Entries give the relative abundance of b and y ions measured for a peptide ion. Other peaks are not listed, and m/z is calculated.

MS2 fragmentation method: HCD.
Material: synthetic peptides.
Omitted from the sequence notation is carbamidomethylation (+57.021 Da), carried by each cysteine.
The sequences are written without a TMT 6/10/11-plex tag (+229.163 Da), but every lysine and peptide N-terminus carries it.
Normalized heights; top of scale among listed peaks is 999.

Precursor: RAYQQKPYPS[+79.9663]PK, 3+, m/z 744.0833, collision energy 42
- (376.276,300) [y_1]
- (386.271,200) [b_1]
- (457.308,30) [b_2]
- (473.328,999) [y_2]
- (617.377,380) [b_6^2+]
- (620.372,50) [b_3]
- (665.903,100) [b_7^2+]
- (747.435,250) [b_8^2+]
- (748.430,90) [b_4]
- (876.489,140) [b_5]

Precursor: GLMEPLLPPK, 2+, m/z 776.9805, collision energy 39
- (287.192,120) [b_1]
- (376.276,500) [y_1]
- (400.276,240) [b_2]
- (473.328,240) [y_2]
- (531.316,250) [b_3]
- (570.381,999) [y_3]
- (660.359,529) [b_4]
- (683.465,90) [y_4]
- (757.412,120) [b_5]
- (870.496,340) [b_6]
- (893.602,90) [y_6]
- (983.580,250) [b_7]

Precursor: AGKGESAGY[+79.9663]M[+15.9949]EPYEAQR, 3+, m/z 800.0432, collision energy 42
- (175.119,929) [y_1]
- (301.207,300) [b_1]
- (303.178,180) [y_2]
- (374.215,739) [y_3]
- (382.190,30) [y_6^2+]
- (386.758,120) [b_4^2+]
- (451.279,599) [b_5^2+]
- (494.795,390) [b_6^2+]
- (503.257,230) [y_4]
- (530.314,290) [b_7^2+]
- (558.824,639) [b_8^2+]
- (680.339,370) [b_9^2+]
- (715.487,40) [b_3]
- (753.857,30) [b_10^2+]
- (763.373,999) [y_6]
- (818.378,190) [b_11^2+]
- (892.416,140) [y_7]
- (901.551,60) [b_5]
- (988.583,30) [b_6]
- (1116.641,30) [b_8]

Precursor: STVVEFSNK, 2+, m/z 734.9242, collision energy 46
- (317.202,589) [b_1]
- (376.276,190) [y_1]
- (418.250,999) [b_2]
- (490.319,150) [y_2]
- (517.318,679) [b_3]
- (577.351,130) [y_3]
- (616.387,330) [b_4]
- (724.419,80) [y_4]
- (745.429,260) [b_5]
- (853.462,40) [y_5]
- (892.498,30) [b_6]
- (952.530,30) [y_6]

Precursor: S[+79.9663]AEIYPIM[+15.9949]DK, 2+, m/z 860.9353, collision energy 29
- (376.276,999) [y_1]
- (397.169,270) [b_1]
- (468.206,40) [b_2]
- (491.303,130) [y_2]
- (597.248,310) [b_3]
- (638.338,100) [y_3]
- (710.332,450) [b_4]
- (848.475,539) [y_5]
- (873.396,509) [b_5]
- (1011.538,250) [y_6]
- (1083.532,50) [b_7]
- (1124.622,90) [y_7]
- (1253.665,40) [y_8]
- (1324.702,100) [y_9]
- (1345.595,70) [b_9]

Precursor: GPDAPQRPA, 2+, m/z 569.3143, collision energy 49
- (187.108,330) [y_2]
- (287.192,190) [b_1]
- (343.209,60) [y_3]
- (384.244,20) [b_2]
- (471.267,50) [y_4]
- (476.264,10) [b_7^2+]
- (499.271,999) [b_3]
- (568.320,170) [y_5]
- (570.308,410) [b_4]
- (639.357,360) [y_6]
- (667.361,20) [b_5]
- (754.384,20) [y_7]
- (795.420,40) [b_6]
- (851.437,10) [y_8]

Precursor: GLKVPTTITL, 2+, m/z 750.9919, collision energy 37
- (132.102,20) [y_1]
- (233.150,160) [y_2]
- (287.192,40) [b_1]
- (400.276,50) [b_2]
- (477.331,20) [b_5^2+]
- (527.855,400) [b_6^2+]
- (578.379,999) [b_7^2+]
- (634.921,400) [b_8^2+]
- (645.382,30) [y_6]
- (685.445,230) [b_9^2+]
- (757.534,120) [b_3]
- (856.602,120) [b_4]
- (1054.703,20) [b_6]
- (1155.750,30) [b_7]
- (1268.834,10) [b_8]